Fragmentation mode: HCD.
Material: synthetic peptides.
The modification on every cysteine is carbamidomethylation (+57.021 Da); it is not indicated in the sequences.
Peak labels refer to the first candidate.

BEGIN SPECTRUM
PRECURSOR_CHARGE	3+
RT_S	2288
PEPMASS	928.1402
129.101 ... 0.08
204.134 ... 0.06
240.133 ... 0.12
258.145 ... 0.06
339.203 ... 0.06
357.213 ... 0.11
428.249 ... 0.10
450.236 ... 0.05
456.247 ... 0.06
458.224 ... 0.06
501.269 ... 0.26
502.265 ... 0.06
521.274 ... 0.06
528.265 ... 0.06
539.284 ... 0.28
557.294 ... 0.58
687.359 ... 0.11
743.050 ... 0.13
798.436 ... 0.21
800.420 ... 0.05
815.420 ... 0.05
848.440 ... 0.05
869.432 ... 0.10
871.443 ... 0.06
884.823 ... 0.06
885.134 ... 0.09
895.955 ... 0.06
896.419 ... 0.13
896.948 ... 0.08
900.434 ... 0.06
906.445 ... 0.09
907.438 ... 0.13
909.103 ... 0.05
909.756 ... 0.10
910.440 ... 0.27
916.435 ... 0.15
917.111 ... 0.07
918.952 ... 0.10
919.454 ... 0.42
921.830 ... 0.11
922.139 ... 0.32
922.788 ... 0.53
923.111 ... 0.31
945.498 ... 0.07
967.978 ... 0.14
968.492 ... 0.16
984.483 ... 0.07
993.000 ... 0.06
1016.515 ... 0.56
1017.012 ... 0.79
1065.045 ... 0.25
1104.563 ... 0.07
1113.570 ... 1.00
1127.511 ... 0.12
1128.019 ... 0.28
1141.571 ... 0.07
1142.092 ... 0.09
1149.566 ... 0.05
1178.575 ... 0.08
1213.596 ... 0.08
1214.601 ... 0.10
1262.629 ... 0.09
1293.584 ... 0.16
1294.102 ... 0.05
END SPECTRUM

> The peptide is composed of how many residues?
It has 26 residues.

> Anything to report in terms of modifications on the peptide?
None.

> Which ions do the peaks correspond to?
129.101 = y1-H2O, 204.134 = y2, 240.133 = b2-H2O, 258.145 = b2, 339.203 = b3-H2O, 357.213 = b3, 428.249 = b4, 501.269 = y5, 539.284 = b5-H2O, 557.294 = b5, 687.359 = b13^2, 798.436 = y8, 848.440 = b8, 910.440 = b17-H2O^2, 919.454 = b17^2, 922.139 = prec-H2O^3, 945.498 = b9, 967.978 = y18^2, 984.483 = b18-NH3^2, 993.000 = b18^2, 1016.515 = y19^2, 1017.012 = y19^2 iso1, 1065.045 = y20^2, 1104.563 = y21-H2O^2, 1113.570 = y21^2, 1141.571 = b21^2, 1213.596 = y23^2, 1262.629 = y12

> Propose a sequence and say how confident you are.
{"EKVAEPPPPPPPHFSETFPSLPAEGK": 0.99}

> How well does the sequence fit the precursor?
Error -0.9 ppm vs. calculated m/z 928.1411.

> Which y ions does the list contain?
y2, y5, y8, y12, y18, y19, y20, y21 and y23.